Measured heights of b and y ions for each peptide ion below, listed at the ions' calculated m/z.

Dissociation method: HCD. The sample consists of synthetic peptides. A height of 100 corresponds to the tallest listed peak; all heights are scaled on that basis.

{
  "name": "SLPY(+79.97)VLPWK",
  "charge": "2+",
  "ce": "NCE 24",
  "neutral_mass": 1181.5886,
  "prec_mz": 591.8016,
  "Mz": [201.123, 430.245, 491.744, 982.480],
  "h": [5, 2, 100, 15],
  "ion": ["b(2)", "y(3)", "y(7)(2+)", "y(7)"]
}

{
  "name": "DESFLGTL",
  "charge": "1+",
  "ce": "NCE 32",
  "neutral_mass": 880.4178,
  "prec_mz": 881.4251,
  "Mz": [132.102, 233.150, 245.077, 290.171, 332.109, 403.255, 479.177, 592.261],
  "h": [4, 8, 83, 6, 100, 4, 15, 6],
  "ion": ["y(1)", "y(2)", "b(2)", "y(3)", "b(3)", "y(4)", "b(4)", "b(5)"]
}

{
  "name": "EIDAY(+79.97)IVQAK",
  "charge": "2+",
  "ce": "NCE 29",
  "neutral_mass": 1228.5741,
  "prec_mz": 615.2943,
  "Mz": [147.113, 218.150, 243.134, 346.208, 358.161, 436.717, 445.277, 494.231, 550.773, 558.361, 672.228, 801.391, 872.428, 987.455],
  "h": [10, 18, 11, 27, 3, 28, 32, 24, 3, 38, 1, 65, 37, 100],
  "ion": ["y(1)", "y(2)", "b(2)", "y(3)", "b(3)", "y(7)(2+)", "y(4)", "y(8)(2+)", "y(9)(2+)", "y(5)", "b(5)", "y(6)", "y(7)", "y(8)"]
}

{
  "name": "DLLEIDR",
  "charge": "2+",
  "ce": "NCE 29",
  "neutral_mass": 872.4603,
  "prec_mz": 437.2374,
  "Mz": [175.119, 229.118, 290.146, 323.182, 342.202, 403.230, 532.273, 645.357],
  "h": [22, 39, 6, 4, 4, 35, 72, 100],
  "ion": ["y(1)", "b(2)", "y(2)", "y(5)(2+)", "b(3)", "y(3)", "y(4)", "y(5)"]
}

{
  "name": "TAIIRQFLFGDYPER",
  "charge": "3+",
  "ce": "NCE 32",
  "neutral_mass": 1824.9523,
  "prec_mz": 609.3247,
  "Mz": [173.092, 175.119, 201.111, 282.642, 286.176, 304.162, 342.214, 399.260, 401.214, 415.748, 442.201, 472.290, 555.361, 564.278, 679.305, 683.420, 714.357, 736.326, 770.899, 827.441, 830.488, 862.960, 883.394, 943.572, 996.479, 1143.547, 1262.689, 1271.605],
  "h": [40, 17, 2, 3, 10, 2, 6, 1, 38, 9, 7, 2, 6, 100, 20, 19, 13, 84, 50, 86, 59, 15, 96, 44, 10, 2, 5, 2],
  "ion": ["b(2)", "y(1)", "y(3)(2+)", "y(4)(2+)", "b(3)", "y(2)", "b(6)(2+)", "b(4)", "y(3)", "b(7)(2+)", "y(7)(2+)", "b(8)(2+)", "b(5)", "y(4)", "y(5)", "b(6)", "y(11)(2+)", "y(6)", "y(12)(2+)", "y(13)(2+)", "b(7)", "y(14)(2+)", "y(7)", "b(8)", "y(8)", "y(9)", "b(11)", "y(10)"]
}